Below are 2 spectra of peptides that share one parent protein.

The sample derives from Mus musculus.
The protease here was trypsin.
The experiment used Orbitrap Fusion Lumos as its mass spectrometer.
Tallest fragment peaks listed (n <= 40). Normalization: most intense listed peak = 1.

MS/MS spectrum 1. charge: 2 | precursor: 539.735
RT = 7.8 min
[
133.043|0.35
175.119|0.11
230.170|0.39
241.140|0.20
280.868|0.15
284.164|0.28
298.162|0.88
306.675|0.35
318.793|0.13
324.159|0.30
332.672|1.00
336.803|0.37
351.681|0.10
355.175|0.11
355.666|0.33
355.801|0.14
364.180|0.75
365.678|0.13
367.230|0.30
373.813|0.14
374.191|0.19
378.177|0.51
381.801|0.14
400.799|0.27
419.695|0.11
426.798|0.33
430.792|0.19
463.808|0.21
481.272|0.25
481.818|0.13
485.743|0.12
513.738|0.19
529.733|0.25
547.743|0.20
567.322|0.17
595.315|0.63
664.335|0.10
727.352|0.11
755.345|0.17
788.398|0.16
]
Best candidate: (tmt)-HNNC(cam)M(ox)AS (prob. 95%)
Fragment annotation:
595.315: b(3)
378.177: b(4) 2+
230.170: intact tag
133.043: imm(C(cam))
367.230: b(1)
481.272: b(2)
755.345: b(4)
567.322: a(3)
727.352: a(4)

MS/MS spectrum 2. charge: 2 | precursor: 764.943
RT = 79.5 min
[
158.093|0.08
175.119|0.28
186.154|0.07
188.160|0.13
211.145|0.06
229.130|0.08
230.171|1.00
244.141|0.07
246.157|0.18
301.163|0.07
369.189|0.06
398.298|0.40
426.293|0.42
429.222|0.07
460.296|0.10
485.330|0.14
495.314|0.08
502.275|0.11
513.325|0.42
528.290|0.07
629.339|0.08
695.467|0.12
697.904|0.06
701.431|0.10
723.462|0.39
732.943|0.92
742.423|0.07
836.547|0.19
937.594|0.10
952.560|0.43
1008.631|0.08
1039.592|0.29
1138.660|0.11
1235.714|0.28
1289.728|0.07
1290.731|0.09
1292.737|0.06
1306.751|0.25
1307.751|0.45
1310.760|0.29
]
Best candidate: (tmt)-PVSPLLTAAGM(ox)AR (prob. 99%)
Fragment annotation:
230.171: intact tag
732.943: parent-CH4SO 2+
952.560: y(10)-CH4SO
426.293: b(2)
513.325: b(3)
398.298: a(2)
723.462: b(5)
1039.592: y(11)-CH4SO
175.119: y(1)
836.547: b(6)
246.157: y(2)
485.330: a(3)
695.467: a(5)
1138.660: y(12)-CH4SO
937.594: b(7)
158.093: y(1)-NH3
229.130: y(2)-NH3
1008.631: b(8)
629.339: y(7)-CH4SO
495.314: b(3)-H2O
742.423: y(8)-CH4SO
528.290: y(6)-CH4SO

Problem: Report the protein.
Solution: Creatine kinase U-type, mitochondrial (Ckmt1, P30275).

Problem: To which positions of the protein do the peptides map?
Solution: HNNCMAS (60-66), PVSPLLTAAGMAR (231-243).

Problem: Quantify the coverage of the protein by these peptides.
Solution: They cover 5% of the protein, 20 of its 418 residues.